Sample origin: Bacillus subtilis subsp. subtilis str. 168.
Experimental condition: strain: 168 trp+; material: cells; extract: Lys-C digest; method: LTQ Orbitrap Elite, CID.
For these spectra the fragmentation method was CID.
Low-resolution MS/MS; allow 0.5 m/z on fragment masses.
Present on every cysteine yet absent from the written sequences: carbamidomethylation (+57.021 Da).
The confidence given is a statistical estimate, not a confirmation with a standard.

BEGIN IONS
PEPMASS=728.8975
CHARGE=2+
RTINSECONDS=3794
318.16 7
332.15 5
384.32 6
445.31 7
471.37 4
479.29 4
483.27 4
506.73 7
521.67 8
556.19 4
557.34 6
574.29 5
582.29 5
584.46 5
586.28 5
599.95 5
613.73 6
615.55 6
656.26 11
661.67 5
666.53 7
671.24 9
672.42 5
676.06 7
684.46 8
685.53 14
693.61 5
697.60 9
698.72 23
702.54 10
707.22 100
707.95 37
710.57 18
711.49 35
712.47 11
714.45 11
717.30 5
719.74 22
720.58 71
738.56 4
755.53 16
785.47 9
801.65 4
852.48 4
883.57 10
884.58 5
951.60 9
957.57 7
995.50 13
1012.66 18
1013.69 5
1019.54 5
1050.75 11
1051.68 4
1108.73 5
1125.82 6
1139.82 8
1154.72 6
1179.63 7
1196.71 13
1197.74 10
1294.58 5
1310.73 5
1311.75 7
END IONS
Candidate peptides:
1. (carb)-RAGINTVQELANK - 0.50
Neutral mass: 1455.780 Da
Fragment assignments: 332.15 y(3)+ | 445.31 y(4)+ | 557.34 y(5)-NH3+ | 574.29 y(5)+ | 684.46 y(6)-H2O+ | 685.53 y(6)-NH3+ | 702.54 y(6)+ | 719.74 parent-H2O++ | 738.56 b(7)-NH3+ | 755.53 b(7)+ | 801.65 y(7)+ | 883.57 b(8)+ | 995.50 b(9)-NH3+ | 1012.66 b(9)+ | 1013.69 b(9)+ isotope | 1108.73 b(10)-NH3+ | 1125.82 b(10)+ | 1179.63 b(11)-NH3+ | 1196.71 b(11)+ | 1197.74 b(11)+ isotope | 1310.73 b(12)+